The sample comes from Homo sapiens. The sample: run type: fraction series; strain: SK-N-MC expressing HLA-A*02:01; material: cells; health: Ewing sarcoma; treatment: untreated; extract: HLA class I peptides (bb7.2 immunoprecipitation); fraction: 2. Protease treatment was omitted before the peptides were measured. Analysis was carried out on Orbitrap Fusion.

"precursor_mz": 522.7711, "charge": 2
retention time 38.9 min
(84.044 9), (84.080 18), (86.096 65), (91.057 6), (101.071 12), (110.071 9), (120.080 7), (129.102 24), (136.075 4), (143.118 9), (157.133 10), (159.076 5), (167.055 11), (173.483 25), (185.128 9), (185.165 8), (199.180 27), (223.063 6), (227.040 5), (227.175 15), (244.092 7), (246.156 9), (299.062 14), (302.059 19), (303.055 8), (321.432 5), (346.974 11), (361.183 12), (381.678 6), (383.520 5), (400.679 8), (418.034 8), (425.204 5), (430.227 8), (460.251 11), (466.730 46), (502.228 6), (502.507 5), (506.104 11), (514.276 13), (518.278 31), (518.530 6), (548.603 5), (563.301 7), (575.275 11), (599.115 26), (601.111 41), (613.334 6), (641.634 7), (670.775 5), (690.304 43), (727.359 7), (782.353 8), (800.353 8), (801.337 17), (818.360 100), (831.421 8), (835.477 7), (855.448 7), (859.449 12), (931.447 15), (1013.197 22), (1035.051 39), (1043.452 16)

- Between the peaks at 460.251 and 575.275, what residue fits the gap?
  Delta = 115.024; match: aspartate (D) (residue mass 115.027).

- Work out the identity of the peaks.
  246.156: y2; 361.183: y3; 460.251: y4; 575.275: y5; 690.304: y6; 818.360: y7; 931.447: y8; 227.175: b2; 800.353: y7-H2O; 801.337: y7-NH3; 400.679: y7-H2O²⁺; 782.353: b7-NH3; 199.180: a2; 84.044: imm(Q-NH3); 86.096: imm(L/I); 101.071: imm(Q)

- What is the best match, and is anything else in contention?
  LLQDDVDRA
P(correct): 0.99